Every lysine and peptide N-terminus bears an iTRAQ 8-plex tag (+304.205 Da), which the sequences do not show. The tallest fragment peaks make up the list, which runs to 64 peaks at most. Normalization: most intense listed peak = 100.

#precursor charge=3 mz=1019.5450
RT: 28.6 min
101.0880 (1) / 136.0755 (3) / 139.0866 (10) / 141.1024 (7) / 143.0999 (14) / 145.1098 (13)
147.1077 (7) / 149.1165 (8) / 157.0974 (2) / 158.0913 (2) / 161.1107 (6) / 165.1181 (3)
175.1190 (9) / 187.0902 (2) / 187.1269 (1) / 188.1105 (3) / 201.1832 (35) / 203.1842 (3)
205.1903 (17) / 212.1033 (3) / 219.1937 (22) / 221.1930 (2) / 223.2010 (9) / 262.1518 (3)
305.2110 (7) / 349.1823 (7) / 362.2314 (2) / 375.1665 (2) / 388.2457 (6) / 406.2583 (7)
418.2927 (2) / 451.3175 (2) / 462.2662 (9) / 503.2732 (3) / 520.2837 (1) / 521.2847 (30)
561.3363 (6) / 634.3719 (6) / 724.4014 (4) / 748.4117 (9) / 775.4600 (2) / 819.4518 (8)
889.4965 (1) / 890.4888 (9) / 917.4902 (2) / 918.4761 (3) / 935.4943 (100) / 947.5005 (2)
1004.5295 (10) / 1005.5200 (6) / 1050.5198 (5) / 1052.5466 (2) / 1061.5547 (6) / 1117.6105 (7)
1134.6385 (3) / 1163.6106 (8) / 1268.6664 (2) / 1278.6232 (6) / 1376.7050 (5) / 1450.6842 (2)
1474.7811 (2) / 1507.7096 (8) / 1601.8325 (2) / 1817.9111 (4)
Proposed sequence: TDLNAANLKGGDDLDPNYVLSSR
P(correct): 0.99
Alternatives: none in contention
Modifications: only the fixed ones | Molecular formula: C117[13C]14H214N36[15N]2O45 | Intensity explained: 59% | Cleavages seen: 20 of 22 | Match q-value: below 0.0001 | Precursor neutral mass: 3055.613 Da | Residues whose order the peaks leave open: G11-D12, P16-N17
Fragment ions: 175.1190 [y1], 262.1518 [y2], 349.1823 [y3], 462.2662 [y4], 561.3363 [y5], 724.4014 [y6], 935.4943 [y8], 1050.5198 [y9], 1163.6106 [y10], 1278.6232 [y11], 1450.6842 [y13], 1507.7096 [y14], 1268.6664 [y21++], 406.2583 [b1], 521.2847 [b2], 634.3719 [b3], 748.4117 [b4], 819.4518 [b5], 890.4888 [b6], 1004.5295 [b7], 1117.6105 [b8], 775.4600 [b9++], 947.5005 [b13++], 1061.5547 [b15++], 158.0913 [y1-NH3], 917.4902 [y8-H2O], 918.4761 [y8-NH3], 503.2732 [b2-H2O], 1052.5466 [b15-H2O++], 212.1033 [internal-PN], 375.1665 [internal-PNY], 136.0755 [imm Y], 305.2110 [intact tag]

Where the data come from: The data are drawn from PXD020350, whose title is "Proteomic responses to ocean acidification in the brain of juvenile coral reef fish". In terms of species, the sample is from Acanthochromis polyacanthus. The sample: material: whole brain; time: juvenile, 5 weeks old; extract: protein, tryptic peptides, SCX fractionated; mixed channels: control and elevated CO2 (short-term, long-term, inter-generational) for sensitive and tolerant parental phenotypes. Proteins were subjected to digestion with trypsin. Recorded on Q Exactive HF.